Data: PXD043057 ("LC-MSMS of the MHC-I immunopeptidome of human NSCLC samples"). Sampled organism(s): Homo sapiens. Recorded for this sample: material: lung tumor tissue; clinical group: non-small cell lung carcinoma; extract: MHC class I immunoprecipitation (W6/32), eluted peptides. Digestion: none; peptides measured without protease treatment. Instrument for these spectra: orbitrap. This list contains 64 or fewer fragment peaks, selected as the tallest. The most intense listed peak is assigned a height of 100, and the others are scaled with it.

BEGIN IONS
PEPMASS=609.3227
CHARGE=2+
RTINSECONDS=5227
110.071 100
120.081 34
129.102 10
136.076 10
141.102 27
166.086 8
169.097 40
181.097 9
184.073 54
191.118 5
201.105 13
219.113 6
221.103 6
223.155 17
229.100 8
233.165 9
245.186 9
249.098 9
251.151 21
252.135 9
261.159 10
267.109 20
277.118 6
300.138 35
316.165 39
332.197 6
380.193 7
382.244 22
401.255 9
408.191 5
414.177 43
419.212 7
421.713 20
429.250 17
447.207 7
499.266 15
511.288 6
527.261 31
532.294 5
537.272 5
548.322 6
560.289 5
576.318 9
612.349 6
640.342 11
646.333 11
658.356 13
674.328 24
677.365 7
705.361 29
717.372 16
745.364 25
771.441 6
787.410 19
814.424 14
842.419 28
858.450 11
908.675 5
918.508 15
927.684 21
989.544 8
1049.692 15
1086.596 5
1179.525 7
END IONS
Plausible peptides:
#1 MPAFIFEHII (99%)
Monoisotopic mass: 1216.6315 Da
Precursor mass error: -0.5 ppm
Explained intensity: 48%
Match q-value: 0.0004
Measured neutral mass: 1216.631 Da
Stretches of unproven order: none
Ion assignments: {"H immonium": 110.071, "int(FEH)": 414.177, "int(PAF)": 316.165, "b_3": 300.138, "F immonium": 120.081, "int(IFEH)": 527.261, "int(PAFIFE)": 705.361, "y_3": 382.244, "int(PAFI)": 429.250, "y_7": 918.508, "a_2": 201.105, "y_5": 658.356, "y_5-H2O": 640.342, "int(PAFIF)": 576.318, "y_2": 245.186, "y_8": 989.544, "b_2": 229.100, "a_4": 419.212, "int(EHI)": 380.193, "b_4": 447.207, "int(AFI)": 332.197, "y_6": 771.441, "y_4": 511.288, "b_5": 560.289, "int(FIFE)": 537.272, "a_5": 532.294, "y_9": 1086.596}